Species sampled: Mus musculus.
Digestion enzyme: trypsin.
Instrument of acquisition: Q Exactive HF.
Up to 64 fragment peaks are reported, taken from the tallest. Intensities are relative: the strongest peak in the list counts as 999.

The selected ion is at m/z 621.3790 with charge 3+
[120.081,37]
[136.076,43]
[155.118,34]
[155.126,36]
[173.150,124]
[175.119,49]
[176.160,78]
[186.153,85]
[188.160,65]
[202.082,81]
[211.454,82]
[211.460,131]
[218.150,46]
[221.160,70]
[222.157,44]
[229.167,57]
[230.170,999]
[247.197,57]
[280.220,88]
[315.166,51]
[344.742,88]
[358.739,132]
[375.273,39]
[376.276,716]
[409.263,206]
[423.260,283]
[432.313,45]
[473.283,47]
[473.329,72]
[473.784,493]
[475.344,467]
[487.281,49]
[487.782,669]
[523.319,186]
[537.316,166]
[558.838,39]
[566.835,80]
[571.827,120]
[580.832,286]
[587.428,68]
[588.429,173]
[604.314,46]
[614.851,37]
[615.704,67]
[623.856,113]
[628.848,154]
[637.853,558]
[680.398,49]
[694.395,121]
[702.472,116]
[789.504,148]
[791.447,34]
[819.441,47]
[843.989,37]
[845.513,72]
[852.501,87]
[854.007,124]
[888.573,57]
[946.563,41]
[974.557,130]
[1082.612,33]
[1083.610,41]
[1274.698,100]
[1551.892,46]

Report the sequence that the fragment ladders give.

Precursor: m/z 621.3790; charge: 3+; neutral mass: 1861.115 Da.

y ions: C-terminus first, starting mass water plus a proton (19.018):
y1 376.276: +357.258 = K(+229.16)
y2 475.344: +99.068 = V
y3 588.429: +113.085 = L/I
y4 702.472: +114.043 = N
y5 789.504: +87.032 = S
y6 888.573: +99.069 = V
MH+ minus the last y ion: 973.55 = an unresolved gap

Series: b; read from: N-terminus; start: a proton (1.007):
b1 587.428: +586.421 = K(+229.16) with the terminal +229.16
b3 845.513: +258.085 = a gap consistent with E + E
b4 974.557: +129.044 = E
b ion 1274.698: +300.141 = a gap consistent with H + Y, or N + W
From the end of the b ladder to the whole peptide (MH+, less water): 569.41 = an unresolved gap

So far the sequence reads (+229.16)-K(+229.16)<gap 258.085>EVSNLVK(+229.16), with masses in place of the unread parts. Any L could be I.

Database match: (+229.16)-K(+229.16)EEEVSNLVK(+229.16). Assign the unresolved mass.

258.085 = EE (calculated 258.085)
Total: 1861.113 Da calculated, 1861.115 Da from the precursor.

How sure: very strong, 99%
Fragment matches: 202.08 is int. SN | 230.17 is whole tag | 315.17 is int. SNL | 358.74 is b2++ | 376.28 is y1 | 423.26 is b3++ | 475.34 is y2 | 487.78 is b4++ | 537.32 is b5++ | 571.83 is b6-H2O++ | 580.83 is b6++ | 587.43 is b1 | 588.43 is y3 | 615.70 is parent-NH3+++ | 628.85 is b7-H2O++ | 637.85 is b7++ | 694.40 is b8++ | 702.47 is y4 | 789.50 is y5 | 845.51 is b3 | 888.57 is y6 | 946.56 is a4 | 974.56 is b4 | 1274.70 is b7